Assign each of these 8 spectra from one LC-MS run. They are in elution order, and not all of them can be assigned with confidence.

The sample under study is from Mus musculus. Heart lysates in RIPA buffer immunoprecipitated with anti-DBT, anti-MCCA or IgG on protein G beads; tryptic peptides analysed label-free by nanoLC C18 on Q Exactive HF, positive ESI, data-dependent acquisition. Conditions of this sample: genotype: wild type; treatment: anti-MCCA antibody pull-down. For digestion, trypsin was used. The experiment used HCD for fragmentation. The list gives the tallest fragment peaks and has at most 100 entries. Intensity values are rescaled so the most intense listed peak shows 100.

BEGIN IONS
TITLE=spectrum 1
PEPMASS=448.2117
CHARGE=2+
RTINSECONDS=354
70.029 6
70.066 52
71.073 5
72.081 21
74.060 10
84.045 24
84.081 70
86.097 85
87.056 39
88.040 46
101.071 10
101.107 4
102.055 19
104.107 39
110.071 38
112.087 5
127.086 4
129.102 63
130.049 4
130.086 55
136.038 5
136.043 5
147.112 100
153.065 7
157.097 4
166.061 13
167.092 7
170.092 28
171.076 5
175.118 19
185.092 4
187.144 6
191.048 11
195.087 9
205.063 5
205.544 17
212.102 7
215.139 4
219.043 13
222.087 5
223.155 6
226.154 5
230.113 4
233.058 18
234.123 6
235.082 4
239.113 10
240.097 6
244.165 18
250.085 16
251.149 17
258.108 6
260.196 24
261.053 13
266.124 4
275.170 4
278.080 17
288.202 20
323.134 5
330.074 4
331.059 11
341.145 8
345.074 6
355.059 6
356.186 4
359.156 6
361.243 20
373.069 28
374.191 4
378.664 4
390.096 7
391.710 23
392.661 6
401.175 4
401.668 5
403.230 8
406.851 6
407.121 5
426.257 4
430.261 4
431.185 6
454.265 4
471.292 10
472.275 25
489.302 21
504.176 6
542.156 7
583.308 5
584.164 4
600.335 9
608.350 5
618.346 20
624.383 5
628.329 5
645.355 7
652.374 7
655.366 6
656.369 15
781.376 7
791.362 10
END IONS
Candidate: NM[Dioxidation]EQTIK (0.90)
Formula: C35H62N10O15S
Precursor error: -3.2 ppm
Order taken from the database: none
Peak identities: 74.060: imm T; 84.045: imm E-H2O; 84.081: imm K-NH3; 86.097: imm L/I; 87.056: a1; 101.071: imm Q; 101.107: imm K; 102.055: imm E; 129.102: y1-H2O; 130.086: y1-NH3; 147.112: y1; 250.085: a2; 260.196: y2; 261.053: b2-NH3; 278.080: b2; 341.145: EQT-H2O internal; 359.156: EQT internal; 361.243: y3; 390.096: b3-NH3; 407.121: b3; 471.292: y4-H2O; 472.275: y4-NH3; 489.302: y4; 600.335: y5-H2O; 618.346: y5; 781.376: y6

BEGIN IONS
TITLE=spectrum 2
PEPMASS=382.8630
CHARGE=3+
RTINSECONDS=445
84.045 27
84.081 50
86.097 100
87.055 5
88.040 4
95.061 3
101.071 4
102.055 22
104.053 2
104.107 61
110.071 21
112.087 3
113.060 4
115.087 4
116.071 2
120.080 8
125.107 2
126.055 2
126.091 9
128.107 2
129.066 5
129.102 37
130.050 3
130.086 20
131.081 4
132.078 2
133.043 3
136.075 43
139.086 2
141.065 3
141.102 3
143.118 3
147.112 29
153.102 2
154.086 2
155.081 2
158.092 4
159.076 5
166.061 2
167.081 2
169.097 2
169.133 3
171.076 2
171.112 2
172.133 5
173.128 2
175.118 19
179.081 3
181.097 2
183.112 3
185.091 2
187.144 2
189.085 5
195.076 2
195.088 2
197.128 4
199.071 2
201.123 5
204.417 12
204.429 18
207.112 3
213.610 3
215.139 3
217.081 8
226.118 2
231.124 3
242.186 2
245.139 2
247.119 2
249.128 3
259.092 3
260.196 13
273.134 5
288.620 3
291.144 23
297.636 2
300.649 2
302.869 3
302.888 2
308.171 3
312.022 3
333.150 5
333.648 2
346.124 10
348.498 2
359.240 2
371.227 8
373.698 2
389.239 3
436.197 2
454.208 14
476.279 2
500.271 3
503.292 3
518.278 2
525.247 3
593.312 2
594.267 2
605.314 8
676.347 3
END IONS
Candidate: [Acetyl]-KHYASEEIK (0.80); else K[Acetyl]HYASEEIK (0.05)
The site of the modification is ambiguous.
Peak identities (first sequence): 84.045: imm E-H2O; 84.081: imm K-NH3; 86.097: imm L/I; 102.055: imm E; 110.071: imm H; 129.102: y1-H2O; 130.086: y1-NH3; 136.075: imm Y; 143.118: a1; 147.112: y1; 171.112: b1; 242.186: y2-H2O; 260.196: y2; 291.144: b2-NH3; 308.171: b2; 346.124: SEE internal; 371.227: y3-H2O; 389.239: y3; 454.208: b3-NH3; 500.271: y4-H2O; 518.278: y4; 525.247: b4-NH3; 605.314: y5; 676.347: y6

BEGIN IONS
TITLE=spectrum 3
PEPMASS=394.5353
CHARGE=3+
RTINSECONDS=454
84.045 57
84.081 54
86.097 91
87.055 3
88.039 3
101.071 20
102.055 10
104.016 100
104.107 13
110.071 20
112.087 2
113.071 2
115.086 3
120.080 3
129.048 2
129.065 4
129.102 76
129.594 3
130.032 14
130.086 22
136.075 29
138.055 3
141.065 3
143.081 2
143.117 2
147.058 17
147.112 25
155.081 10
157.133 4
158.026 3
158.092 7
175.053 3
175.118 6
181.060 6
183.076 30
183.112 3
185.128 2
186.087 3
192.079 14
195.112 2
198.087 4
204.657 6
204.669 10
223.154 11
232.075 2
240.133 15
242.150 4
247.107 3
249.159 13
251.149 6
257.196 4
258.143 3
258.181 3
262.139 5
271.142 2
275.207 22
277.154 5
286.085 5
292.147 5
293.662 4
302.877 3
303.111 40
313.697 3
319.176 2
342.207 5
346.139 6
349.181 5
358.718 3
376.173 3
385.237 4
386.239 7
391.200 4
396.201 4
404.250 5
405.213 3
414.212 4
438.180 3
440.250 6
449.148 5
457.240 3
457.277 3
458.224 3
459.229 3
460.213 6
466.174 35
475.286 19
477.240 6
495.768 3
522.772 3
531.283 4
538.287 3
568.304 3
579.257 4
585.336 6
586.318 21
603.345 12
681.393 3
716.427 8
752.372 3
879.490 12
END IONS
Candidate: C[Propionamide]QYLQAEKK (0.75)
Peak identities: 84.045: imm E-H2O; 84.081: imm K-NH3; 86.097: imm L/I; 101.071: imm Q; 102.055: imm E; 129.102: y1-H2O; 129.594: y2-NH3++; 130.086: y1-NH3; 136.075: imm Y; 147.058: a1; 147.112: y1; 257.196: y2-H2O; 258.181: y2-NH3; 275.207: y2; 286.085: b2-NH3; 293.662: y5-NH3++; 303.111: b2; 358.718: y6++; 386.239: y3-H2O; 404.250: y3; 405.213: QYL internal; 438.180: a3; 440.250: y7++; 449.148: b3-NH3; 457.240: QAEK internal; 457.277: y4-H2O; 466.174: b3; 475.286: y4; 495.768: y8-NH3++; 579.257: b4; 585.336: y5-H2O; 586.318: y5-NH3; 603.345: y5; 716.427: y6; 879.490: y7

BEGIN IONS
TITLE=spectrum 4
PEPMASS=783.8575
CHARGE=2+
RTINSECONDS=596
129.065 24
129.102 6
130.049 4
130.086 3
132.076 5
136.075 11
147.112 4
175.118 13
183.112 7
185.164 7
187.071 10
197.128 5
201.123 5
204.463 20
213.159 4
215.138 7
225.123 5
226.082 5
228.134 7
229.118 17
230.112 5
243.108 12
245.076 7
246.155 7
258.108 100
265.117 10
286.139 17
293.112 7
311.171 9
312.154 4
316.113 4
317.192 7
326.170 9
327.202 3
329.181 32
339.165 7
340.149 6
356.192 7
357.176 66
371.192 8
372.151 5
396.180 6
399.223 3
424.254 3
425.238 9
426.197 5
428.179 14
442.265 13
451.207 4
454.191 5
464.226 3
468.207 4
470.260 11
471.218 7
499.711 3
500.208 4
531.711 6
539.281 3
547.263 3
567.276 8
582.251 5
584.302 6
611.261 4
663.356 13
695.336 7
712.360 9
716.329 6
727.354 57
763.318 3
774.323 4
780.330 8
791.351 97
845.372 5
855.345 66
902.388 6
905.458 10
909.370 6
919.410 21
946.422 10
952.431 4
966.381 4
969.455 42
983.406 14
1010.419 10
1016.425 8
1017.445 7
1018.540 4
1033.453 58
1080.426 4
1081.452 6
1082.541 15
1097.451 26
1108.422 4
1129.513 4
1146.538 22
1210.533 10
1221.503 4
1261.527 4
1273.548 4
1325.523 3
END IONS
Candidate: AGEVINQPM[Oxidation]MM[Dioxidation]AAR (0.35); else AGEVINQPM[Oxidation]M[Dioxidation]MAAR (0.35); else AGEVINQPMM[Dioxidation]M[Oxidation]AAR (0.20)
The site of the modification is ambiguous.
Peak identities (first sequence): 129.065: b2; 175.118: y1; 230.112: a3; 246.155: y2; 258.108: b3; 286.139: GEV internal; 317.192: y3; 327.202: VIN internal; 329.181: a4; 339.165: b4-H2O; 356.192: INQ internal; 357.176: b4; 396.180: y7-CH4SO++; 399.223: GEVI internal; 428.179: y7++; 442.265: a5; 470.260: b5; 567.276: b6-NH3; 584.302: b6; 611.261: y5; 695.336: b7-NH3; 712.360: b7; 791.351: y7-CH4SO; 855.345: y7; 919.410: y8-CH4SO; 966.381: y8-NH3; 983.406: y8; 1033.453: y9-CH4SO; 1080.426: y9-NH3; 1097.451: y9; 1146.538: y10-CH4SO; 1210.533: y10

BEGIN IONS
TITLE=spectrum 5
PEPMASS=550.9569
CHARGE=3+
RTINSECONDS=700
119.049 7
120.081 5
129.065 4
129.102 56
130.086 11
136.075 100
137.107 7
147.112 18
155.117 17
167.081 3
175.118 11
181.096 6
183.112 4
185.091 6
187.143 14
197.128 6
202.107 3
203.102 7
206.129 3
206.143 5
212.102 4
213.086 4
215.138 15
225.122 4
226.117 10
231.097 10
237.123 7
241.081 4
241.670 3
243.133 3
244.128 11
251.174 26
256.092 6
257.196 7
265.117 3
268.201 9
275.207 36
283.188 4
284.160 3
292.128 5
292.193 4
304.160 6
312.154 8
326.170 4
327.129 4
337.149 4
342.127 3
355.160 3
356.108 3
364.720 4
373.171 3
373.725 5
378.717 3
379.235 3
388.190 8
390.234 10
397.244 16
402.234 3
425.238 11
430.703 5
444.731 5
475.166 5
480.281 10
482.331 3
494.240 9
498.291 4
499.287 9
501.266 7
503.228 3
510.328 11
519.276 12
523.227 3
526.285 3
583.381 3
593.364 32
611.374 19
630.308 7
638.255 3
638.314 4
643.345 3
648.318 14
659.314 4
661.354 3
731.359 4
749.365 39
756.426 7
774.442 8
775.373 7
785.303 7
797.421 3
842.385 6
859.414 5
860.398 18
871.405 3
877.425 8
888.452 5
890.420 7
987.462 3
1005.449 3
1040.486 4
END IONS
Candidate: [Delta:H(2)C(2)]-IKELTYQTEEDKK (0.90)
Precursor error: -1.4 ppm
Order taken from the database: I1-K2
Peak identities: 129.102: y1-H2O; 130.086: y1-NH3; 136.075: imm Y; 147.112: y1; 187.143: LT-CO internal; 197.128: LT-H2O internal; 203.102: TE-CO internal; 213.086: TE-H2O internal; 215.138: LT internal; 225.122: EL-H2O internal; 231.097: TE internal; 237.123: TY-CO internal; 243.133: EL internal; 244.128: DK internal; 251.174: b2-NH3; 257.196: y2-H2O; 265.117: TY internal; 268.201: b2; 275.207: y2; 292.128: YQ internal; 355.160: EDK-H2O internal; 373.171: EDK internal; 378.717: b6-H2O++; 379.235: b3-H2O; 390.234: y3; 397.244: b3; 430.703: y7-NH3++; 475.166: TEED internal; 482.331: a4; 501.266: y4-H2O; 510.328: b4; 519.276: y4; 583.381: a5; 593.364: b5-H2O; 611.374: b5; 630.308: y5-H2O; 648.318: y5; 731.359: y6-H2O; 749.365: y6; 756.426: b6-H2O; 774.442: b6; 859.414: y7-H2O; 860.398: y7-NH3; 877.425: y7; 1040.486: y8

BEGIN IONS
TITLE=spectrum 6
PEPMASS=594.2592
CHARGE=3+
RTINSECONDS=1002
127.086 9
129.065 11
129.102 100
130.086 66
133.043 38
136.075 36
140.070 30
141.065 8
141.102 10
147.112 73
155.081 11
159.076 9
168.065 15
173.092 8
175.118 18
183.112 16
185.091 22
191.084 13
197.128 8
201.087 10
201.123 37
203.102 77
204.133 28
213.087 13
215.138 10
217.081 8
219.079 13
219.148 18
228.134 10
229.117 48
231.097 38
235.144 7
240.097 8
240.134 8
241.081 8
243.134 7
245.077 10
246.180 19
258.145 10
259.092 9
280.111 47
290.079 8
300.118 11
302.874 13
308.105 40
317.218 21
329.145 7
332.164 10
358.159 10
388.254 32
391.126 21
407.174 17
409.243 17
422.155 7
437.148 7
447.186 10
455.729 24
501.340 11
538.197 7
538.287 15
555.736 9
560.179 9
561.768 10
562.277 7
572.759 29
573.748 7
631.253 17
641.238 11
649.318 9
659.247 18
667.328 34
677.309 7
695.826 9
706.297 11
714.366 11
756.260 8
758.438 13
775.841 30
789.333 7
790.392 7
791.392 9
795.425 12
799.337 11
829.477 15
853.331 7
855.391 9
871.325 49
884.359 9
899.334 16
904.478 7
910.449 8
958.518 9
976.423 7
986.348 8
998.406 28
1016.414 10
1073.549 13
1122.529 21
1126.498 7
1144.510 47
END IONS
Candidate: TEC[Carbamidomethyl]FVPDDKEEYVK with a sodium ion in place of a proton (+21.982 Da); the site is not settled (0.90)
Peak identities: 129.102: y1-H2O; 130.086: y1-NH3; 133.043: imm C(cam); 136.075: imm Y; 147.112: y1; 203.102: a2; 213.087: b2-H2O; 231.097: b2; 246.180: y2; 391.126: b3; 407.174: C[Carbamidomethyl]FV internal; 409.243: y3; 422.155: EEY internal; 437.148: EC[Carbamidomethyl]F internal; 455.729: y7++; 538.197: b4; 538.287: y4; 572.759: y9++; 649.318: y5-H2O; 667.328: y5; 695.826: y11++; 775.841: y12++; 795.425: y6; 871.325: b7; 910.449: y7; 986.348: b8; 1126.498: y9-H2O; 1144.510: y9

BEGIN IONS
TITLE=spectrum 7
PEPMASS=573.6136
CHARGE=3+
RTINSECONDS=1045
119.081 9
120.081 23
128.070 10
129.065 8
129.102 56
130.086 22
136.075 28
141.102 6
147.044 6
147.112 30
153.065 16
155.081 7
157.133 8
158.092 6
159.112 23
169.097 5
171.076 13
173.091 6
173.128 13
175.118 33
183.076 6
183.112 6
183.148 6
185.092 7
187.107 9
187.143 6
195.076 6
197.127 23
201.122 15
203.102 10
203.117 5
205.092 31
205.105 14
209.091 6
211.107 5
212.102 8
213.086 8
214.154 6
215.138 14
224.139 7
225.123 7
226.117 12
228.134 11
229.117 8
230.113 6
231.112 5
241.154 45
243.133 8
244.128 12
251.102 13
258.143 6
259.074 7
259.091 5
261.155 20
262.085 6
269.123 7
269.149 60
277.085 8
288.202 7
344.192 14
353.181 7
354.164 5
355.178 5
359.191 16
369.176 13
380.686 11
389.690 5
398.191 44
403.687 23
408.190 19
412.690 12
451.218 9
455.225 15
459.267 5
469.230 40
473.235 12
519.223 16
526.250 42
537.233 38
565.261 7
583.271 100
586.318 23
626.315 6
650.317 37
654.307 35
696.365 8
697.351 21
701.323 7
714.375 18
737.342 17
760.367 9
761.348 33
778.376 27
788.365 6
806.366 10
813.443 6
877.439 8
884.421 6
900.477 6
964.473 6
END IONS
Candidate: [Delta:H(2)C(2)]-LEEAGGATSVQIEM[Oxidation]NK (0.90)
Precursor error: -0.2 ppm
Order taken from the database: L1-E2
Peak identities: 129.065: AG internal; 129.102: y1-H2O; 130.086: y1-NH3; 147.112: y1; 155.081: AT-H2O internal; 159.112: SV-CO internal; 169.097: SV-H2O internal; 173.091: AT internal; 187.107: SV internal; 212.102: GAT-H2O internal; 215.138: IE-CO internal; 225.123: IE-H2O internal; 228.134: VQ internal; 230.113: GAT internal; 241.154: a2; 243.133: IE internal; 244.128: y2-NH3; 259.074: EM[Oxidation]-H2O internal; 259.091: EE internal; 261.155: y2; 262.085: M[Oxidation]N internal; 269.123: y4++; 269.149: b2; 277.085: EM[Oxidation] internal; 344.192: y3-CH4SO; 359.191: ATSV internal; 380.686: y6-H2O++; 389.690: y6++; 398.191: b3; 408.190: y3; 451.218: b4-H2O; 469.230: b4; 473.235: y4-CH4SO; 519.223: y4-H2O; 526.250: b5; 537.233: y4; 565.261: b6-H2O; 583.271: b6; 586.318: y5-CH4SO; 626.315: a7; 650.317: y5; 654.307: b7; 714.375: y6-CH4SO; 737.342: b8-H2O; 760.367: y6-H2O; 761.348: y6-NH3; 778.376: y6; 813.443: y7-CH4SO; 877.439: y7; 900.477: y8-CH4SO; 964.473: y8

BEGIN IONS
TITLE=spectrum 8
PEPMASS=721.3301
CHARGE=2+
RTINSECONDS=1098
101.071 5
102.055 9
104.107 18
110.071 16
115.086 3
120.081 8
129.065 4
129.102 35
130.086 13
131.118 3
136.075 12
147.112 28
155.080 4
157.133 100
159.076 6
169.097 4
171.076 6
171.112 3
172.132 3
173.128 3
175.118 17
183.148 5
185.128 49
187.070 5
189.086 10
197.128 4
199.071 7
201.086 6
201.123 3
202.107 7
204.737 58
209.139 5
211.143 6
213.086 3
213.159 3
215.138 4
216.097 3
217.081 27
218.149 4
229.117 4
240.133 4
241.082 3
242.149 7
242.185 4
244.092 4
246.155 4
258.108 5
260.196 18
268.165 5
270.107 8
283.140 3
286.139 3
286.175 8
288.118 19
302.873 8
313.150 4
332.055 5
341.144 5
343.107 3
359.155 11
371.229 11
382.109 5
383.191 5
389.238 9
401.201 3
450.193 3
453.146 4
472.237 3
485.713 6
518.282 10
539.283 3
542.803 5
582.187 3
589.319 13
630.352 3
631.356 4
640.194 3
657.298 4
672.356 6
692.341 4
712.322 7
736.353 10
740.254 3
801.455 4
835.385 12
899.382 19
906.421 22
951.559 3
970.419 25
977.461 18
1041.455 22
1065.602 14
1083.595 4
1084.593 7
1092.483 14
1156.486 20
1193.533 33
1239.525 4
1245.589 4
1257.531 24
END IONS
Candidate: AITDAAM[Dioxidation]M[Oxidation]AEELK (0.90)
Formula: C58H100N14O24S2
Precursor error: -1.4 ppm
Order taken from the database: A1-I2
Peak identities: 102.055: imm E; 129.102: y1-H2O; 130.086: y1-NH3; 147.112: y1; 157.133: a2; 159.076: DA-CO internal; 185.128: b2; 187.070: DA internal; 189.086: TD-CO internal; 197.128: IT-H2O internal; 199.071: TD-H2O internal; 201.086: AE internal; 215.138: IT internal; 217.081: TD internal; 242.185: y2-H2O; 258.108: DAA internal; 260.196: y2; 268.165: b3-H2O; 270.107: TDA-H2O internal; 286.175: b3; 288.118: TDA internal; 359.155: TDAA internal; 371.229: y3-H2O; 382.109: AM[Dioxidation]M[Oxidation] internal; 383.191: b4-H2O; 389.238: y3; 401.201: b4; 450.193: y7++; 453.146: AAM[Dioxidation]M[Oxidation] internal; 472.237: b5; 485.713: y8++; 518.282: y4; 589.319: y5; 672.356: y6-CH4SO; 712.322: prec-H2O++; 736.353: y6; 835.385: y7-CH4SO; 899.382: y7; 906.421: y8-CH4SO; 970.419: y8; 977.461: y9-CH4SO; 1041.455: y9; 1092.483: y10-CH4SO; 1156.486: y10; 1193.533: y11-CH4SO; 1239.525: y11-H2O; 1257.531: y11